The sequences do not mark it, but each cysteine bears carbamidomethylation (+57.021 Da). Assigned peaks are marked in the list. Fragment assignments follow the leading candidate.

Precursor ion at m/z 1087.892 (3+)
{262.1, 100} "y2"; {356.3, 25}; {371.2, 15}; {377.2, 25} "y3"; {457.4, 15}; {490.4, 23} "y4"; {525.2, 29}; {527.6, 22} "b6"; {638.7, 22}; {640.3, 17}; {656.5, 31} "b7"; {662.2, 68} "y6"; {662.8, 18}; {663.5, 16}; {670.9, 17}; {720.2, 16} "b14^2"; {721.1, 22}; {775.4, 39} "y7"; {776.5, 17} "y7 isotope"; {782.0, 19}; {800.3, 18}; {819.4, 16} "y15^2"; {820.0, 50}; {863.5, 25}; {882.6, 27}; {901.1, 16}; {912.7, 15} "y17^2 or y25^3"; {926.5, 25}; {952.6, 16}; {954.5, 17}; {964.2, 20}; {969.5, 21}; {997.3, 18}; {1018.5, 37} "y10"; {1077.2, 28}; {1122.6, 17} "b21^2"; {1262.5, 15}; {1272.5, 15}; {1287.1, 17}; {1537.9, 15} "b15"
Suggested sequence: GGSVLLEPVMKVEVVSPEEYTGSVIGDLN[Deamidated]SR
How sure: 0.90
Not ruled out: n/a
Elemental formula: C142H233N35O50S; Bonds covered: 11 of 30; From protein: Elongation factor G (fusA, A9W4P8); Location: 596-626; Precursor neutral mass: 3260.654 Da

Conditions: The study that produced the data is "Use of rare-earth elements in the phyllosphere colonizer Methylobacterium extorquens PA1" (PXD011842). The material is from Methylorubrum extorquens PA1. Sample details: strain: PA1; material: bacterial cells. Proteins were subjected to digestion with trypsin. MS2 spectra: HCD, acquired on Orbitrap Fusion. Fragments were measured at unit resolution, so match them within 0.5 m/z.